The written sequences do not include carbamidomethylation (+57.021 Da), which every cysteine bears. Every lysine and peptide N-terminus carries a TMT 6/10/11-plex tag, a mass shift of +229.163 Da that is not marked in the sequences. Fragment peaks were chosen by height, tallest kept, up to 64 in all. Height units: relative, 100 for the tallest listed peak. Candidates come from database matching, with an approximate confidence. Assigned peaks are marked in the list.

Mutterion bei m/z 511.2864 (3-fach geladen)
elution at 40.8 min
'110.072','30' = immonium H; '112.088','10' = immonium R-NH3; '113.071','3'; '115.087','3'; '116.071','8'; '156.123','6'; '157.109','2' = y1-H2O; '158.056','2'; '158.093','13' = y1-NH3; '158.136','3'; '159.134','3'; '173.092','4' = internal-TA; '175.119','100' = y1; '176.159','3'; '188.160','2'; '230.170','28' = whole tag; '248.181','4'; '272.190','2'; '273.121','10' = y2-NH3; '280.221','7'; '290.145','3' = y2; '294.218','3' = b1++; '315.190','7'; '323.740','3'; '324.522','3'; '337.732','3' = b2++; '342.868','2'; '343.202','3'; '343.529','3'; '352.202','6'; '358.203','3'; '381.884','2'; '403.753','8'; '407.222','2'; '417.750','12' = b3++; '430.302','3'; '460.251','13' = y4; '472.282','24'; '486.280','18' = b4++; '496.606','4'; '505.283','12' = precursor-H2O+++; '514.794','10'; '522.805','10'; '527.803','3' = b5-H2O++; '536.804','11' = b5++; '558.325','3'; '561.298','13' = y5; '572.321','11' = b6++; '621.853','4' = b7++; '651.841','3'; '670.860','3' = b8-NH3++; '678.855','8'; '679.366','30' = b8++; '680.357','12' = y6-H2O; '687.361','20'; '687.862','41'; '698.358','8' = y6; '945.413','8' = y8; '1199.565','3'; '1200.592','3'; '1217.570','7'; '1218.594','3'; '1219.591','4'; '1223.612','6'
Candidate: KSCHTAVDR
Est. probability: 99%
Other candidates: -
Molecular formula: C58[13C]8H112N18[15N]2O19S; Theoretical neutral mass: 1530.8342 Da; Precursor error: +2.0 ppm; Share of listed intensity explained: 60%; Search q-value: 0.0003; Measured neutral mass: 1530.837 Da

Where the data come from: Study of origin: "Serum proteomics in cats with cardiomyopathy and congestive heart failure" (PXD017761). Organism(s): Felis catus. Recorded for this sample: material: serum. The protease here was trypsin. For these measurements the instrument was Q Exactive.